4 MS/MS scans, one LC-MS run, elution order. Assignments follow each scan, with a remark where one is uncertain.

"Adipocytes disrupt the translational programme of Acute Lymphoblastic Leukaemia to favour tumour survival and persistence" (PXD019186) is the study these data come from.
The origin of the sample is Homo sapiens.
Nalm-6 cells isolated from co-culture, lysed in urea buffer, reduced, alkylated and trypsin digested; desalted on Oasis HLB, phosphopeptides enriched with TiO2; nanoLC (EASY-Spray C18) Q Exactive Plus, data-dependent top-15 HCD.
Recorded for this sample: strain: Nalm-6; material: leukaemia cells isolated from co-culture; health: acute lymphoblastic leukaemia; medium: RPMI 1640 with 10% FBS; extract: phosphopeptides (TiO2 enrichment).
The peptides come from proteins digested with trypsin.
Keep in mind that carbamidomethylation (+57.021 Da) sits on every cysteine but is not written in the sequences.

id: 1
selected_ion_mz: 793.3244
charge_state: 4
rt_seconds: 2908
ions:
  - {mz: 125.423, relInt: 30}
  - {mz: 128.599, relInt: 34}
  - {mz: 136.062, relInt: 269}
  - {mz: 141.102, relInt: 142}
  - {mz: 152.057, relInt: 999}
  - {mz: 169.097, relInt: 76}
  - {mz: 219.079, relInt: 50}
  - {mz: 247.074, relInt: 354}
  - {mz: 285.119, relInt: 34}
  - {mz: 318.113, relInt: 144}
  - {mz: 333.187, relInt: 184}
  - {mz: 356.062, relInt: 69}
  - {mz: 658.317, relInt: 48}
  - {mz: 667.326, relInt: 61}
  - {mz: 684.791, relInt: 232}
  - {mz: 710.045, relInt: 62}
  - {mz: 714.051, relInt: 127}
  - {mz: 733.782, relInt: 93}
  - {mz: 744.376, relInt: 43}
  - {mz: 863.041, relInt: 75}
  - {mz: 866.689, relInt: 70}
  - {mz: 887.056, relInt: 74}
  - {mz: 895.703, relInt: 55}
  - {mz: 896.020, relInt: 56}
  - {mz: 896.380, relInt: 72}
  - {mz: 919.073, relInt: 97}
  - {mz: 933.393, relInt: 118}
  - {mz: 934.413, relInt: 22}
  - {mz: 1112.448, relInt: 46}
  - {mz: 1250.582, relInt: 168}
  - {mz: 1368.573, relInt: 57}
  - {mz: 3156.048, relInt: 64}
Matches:
1) MDAPASGSACSGLNKQEPGGSHGS(+79.97)ETEDTGR, probability 50%
2) MDAPASGSACSGLNKQEPGGSHGSET(+79.97)EDTGR, probability 30%
3) MDAPASGSACSGLNKQEPGGS(+79.97)HGSETEDTGR, probability 5%
Positional isomers that this scan does not fully resolve.
Assigned peaks, assuming the first:
247.074,b2+
684.791,y14-H3PO4++
333.187,y3+
318.113,b3+
714.051,y28++++
933.393,y9-H3PO4+
733.782,y14++
866.689,y25+++
1368.573,y14-H3PO4+
895.703,y26+++
219.079,a2+
934.413,y18-H3PO4++

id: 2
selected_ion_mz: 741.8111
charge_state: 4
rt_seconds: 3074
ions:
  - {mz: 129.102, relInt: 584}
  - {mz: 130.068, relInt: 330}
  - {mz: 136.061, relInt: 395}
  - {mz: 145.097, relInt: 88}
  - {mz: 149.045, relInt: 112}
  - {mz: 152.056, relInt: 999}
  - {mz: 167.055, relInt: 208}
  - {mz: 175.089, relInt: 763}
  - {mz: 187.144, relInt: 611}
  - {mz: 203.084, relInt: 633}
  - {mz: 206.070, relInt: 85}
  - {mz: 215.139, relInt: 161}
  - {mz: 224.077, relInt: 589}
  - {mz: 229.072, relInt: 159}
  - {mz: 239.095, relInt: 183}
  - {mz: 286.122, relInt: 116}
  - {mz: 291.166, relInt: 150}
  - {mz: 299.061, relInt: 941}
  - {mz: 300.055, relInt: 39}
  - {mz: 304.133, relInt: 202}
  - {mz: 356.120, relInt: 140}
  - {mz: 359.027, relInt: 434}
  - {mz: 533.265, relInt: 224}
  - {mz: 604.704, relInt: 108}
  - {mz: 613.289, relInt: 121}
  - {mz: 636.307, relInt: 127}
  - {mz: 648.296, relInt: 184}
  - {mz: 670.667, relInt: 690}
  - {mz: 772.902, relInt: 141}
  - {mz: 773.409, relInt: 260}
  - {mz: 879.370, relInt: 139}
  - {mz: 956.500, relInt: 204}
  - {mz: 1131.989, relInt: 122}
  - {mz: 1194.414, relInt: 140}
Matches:
1) MATLTSGGEKPNKDLESCS(+79.97)DDDNQGSK, probability 30%
2) MATLTSGGEKPNKDLES(+79.97)CSDDDNQGSK, probability 20%
3) MATLTS(+79.97)GGEKPNKDLESCSDDDNQGSK, probability 5%
Positional isomers that this scan does not fully resolve.
Assigned peaks, assuming the first:
175.089,a2+
203.084,b2+
129.102,y1-H2O+
533.265,y5+
304.133,b3+
648.296,y6+
291.166,y3+
286.122,b3-H2O+

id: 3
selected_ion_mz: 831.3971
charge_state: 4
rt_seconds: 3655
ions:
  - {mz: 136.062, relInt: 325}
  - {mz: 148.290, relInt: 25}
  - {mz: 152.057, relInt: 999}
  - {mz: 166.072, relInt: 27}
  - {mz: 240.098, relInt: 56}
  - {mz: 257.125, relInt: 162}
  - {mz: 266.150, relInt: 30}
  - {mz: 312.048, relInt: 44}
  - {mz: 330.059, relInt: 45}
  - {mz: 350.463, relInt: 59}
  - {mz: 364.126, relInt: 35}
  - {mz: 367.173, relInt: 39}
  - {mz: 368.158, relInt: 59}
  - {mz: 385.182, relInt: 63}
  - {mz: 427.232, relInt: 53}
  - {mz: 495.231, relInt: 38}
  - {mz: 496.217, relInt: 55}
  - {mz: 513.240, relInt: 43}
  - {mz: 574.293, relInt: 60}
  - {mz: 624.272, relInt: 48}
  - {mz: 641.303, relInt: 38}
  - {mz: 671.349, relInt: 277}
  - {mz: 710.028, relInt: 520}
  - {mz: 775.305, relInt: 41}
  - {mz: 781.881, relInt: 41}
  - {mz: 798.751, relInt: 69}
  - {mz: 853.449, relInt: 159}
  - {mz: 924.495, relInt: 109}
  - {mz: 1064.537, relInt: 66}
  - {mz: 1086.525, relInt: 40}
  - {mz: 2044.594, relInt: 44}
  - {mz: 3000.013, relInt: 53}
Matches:
1) QQQQQQQQQQQQQQHSAVLALS(+79.97)PSQSPR, probability 90%
Modifications: phosphorylation on S22
Matched intensity: 34%
Assigned peaks:
671.349,y6+
257.125,b2+
853.449,y8-H3PO4+
924.495,y9-H3PO4+
385.182,b3+
574.293,y5+
368.158,b3-NH3+
240.098,b2-NH3+
496.217,b4-NH3+
427.232,y8-H3PO4++
624.272,b5-NH3+
513.240,b4+
367.173,b3-H2O+
641.303,b5+
495.231,b4-H2O+

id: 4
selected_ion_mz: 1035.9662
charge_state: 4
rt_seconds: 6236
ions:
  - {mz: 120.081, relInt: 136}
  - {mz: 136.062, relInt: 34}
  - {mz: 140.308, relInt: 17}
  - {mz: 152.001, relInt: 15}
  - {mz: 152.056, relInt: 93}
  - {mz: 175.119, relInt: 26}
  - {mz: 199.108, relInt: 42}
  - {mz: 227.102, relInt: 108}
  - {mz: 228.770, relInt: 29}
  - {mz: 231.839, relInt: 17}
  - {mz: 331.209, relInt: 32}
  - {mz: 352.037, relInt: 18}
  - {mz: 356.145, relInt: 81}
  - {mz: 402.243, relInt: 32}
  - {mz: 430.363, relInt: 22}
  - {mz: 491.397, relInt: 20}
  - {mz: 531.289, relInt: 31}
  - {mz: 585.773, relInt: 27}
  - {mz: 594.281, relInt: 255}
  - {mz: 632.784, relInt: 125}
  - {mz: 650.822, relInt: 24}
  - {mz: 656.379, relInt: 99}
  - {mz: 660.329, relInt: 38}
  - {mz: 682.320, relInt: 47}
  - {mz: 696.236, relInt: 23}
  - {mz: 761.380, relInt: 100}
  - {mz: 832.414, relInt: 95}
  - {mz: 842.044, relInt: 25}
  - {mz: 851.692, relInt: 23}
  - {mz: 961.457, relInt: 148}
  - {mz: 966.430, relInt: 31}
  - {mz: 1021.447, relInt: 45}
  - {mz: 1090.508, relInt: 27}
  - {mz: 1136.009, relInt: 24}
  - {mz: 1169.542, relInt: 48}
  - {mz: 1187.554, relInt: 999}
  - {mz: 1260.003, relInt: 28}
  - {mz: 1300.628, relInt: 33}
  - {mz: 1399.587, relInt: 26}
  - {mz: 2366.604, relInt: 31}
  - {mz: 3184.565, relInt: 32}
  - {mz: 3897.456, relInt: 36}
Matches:
1) AAPPPPALT(+79.97)PDSQTVDSSCKT(+79.97)PEVSFLPEEATEEAGVR, probability 20%
2) AAPPPPALT(+79.97)PDSQTVDSS(+79.97)CKTPEVSFLPEEATEEAGVR, probability 5%
3) AAPPPPALT(+79.97)PDSQTVDS(+79.97)SCKTPEVSFLPEEATEEAGVR, probability 5%
4) AAPPPPALT(+79.97)PDS(+79.97)QTVDSSCKTPEVSFLPEEATEEAGVR, probability 5%
Positional isomers that this scan does not fully resolve.
Assigned peaks, assuming the first:
1187.554,y11+
594.281,y11++
961.457,y9+
120.081,immonium F
227.102,internal PE
761.380,y7+
832.414,y8+
356.145,internal PEE
1169.542,y11-H2O+
199.108,internal PE-CO
660.329,y6+
1300.628,y12+
402.243,y4+
331.209,y3+
531.289,b6+
585.773,y11-NH3++
1090.508,y10+
175.119,y1+
650.822,y12++